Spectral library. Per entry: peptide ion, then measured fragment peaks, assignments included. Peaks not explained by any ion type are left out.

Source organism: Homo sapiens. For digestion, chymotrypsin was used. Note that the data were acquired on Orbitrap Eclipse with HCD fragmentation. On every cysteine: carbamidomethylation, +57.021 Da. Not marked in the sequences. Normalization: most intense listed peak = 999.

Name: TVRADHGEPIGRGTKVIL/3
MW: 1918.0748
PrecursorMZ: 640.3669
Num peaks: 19
159.076 67 int GT
173.128 85 a(2)
187.071 67 int AD
245.185 242 y(2)
340.677 254 b(6)++
369.188 374 b(7)++
433.709 603 b(8)++
482.236 116 b(9)++
527.342 116 y(10)++
543.288 530 b(5)
680.347 122 b(6)
737.368 70 b(7)
779.913 158 b(15)-NH3++
788.421 999 b(15)++
828.948 267 b(16)-H2O++
837.954 585 b(16)++
843.548 66 y(8)
866.411 445 b(8)
1053.677 303 y(10)
Match confidence: almost certain

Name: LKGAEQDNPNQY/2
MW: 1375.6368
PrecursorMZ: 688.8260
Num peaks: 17
136.076 241 Imm-Y
182.080 151 y(1)
242.186 147 b(2)
292.129 382 y(2)-H2O
293.113 348 y(2)-NH3
310.139 153 y(2)
340.162 242 int PNQ
407.157 125 y(3)-NH3
424.186 110 y(3)
441.170 139 int DNPN
499.288 110 b(5)
504.209 233 y(4)-NH3
521.235 230 y(4)
742.374 225 b(7)
839.395 195 b(8)-NH3
856.417 999 b(8)
1067.519 277 b(10)
Match confidence: almost certain

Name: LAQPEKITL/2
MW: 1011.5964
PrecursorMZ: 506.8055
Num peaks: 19
132.101 238 y(1)
157.133 457 a(2)
185.128 530 b(2)
215.139 144 y(2)-H2O
233.150 246 y(2)
313.187 183 b(3)
350.717 131 y(6)++
355.198 609 int PEK
405.740 541 y(7)-H2O++
468.282 863 int PEKI
474.330 139 y(4)
569.331 287 int PEKIT
603.372 87 y(5)
667.377 109 b(6)
682.422 123 y(6)-H2O
700.425 999 y(6)
780.469 107 b(7)
810.476 121 y(7)-H2O
811.458 209 y(7)-NH3
Match confidence: almost certain